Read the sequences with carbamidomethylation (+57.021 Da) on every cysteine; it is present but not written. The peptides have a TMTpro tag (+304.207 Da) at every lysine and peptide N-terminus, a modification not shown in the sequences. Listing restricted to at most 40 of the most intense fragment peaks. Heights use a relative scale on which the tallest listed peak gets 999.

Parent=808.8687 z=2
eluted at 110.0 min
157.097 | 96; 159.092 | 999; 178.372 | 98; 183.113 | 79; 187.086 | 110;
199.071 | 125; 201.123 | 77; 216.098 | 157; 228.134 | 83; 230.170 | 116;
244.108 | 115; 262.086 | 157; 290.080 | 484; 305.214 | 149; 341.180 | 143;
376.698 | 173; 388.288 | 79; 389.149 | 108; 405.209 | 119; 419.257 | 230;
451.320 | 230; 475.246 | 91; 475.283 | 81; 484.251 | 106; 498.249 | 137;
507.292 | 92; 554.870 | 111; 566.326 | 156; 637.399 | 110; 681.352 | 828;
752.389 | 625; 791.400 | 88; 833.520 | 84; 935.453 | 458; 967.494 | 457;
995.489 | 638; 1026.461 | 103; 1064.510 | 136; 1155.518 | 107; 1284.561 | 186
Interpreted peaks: 419.257 is b_1, 566.326 is b_2, 681.352 is b_3, 752.389 is b_4, 995.489 is b_6, 1155.518 is b_7, 1284.561 is b_8, 216.098 is y_3-H2O, 791.400 is b_5-H2O, 967.494 is a_6, 157.097 is internal VG, 228.134 is internal VGA, 244.108 is internal GW, 262.086 is internal CE-CO, 290.080 is internal CE, 389.149 is internal CEV, 159.092 is immonium W, 305.214 is whole tag
Ranked matches:
1) NFDAGWCEVGAS (high)
Modifications: only the fixed ones
Mass error: -2.0 ppm
Matched intensity: 66%
Bond coverage: 7 of 11
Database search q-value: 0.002
Source protein: Carboxypeptidase B (Cpb1, B2RS76)
Taxon: Mus musculus
Measured neutral mass: 1615.723 Da
Peptide ends: one end was not made by the enzyme
Order not fixed by the main ion series: G5-W6, V9-S12

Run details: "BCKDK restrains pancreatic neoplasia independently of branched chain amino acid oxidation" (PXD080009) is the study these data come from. The specimen is from Mus musculus. Recorded for this sample: material: pancreas tissue; extract: phosphopeptide enrichment (Fe-NTA). The protease used was trypsin. The mass spectrometer used was Orbitrap Fusion Lumos, with HCD as the fragmentation method.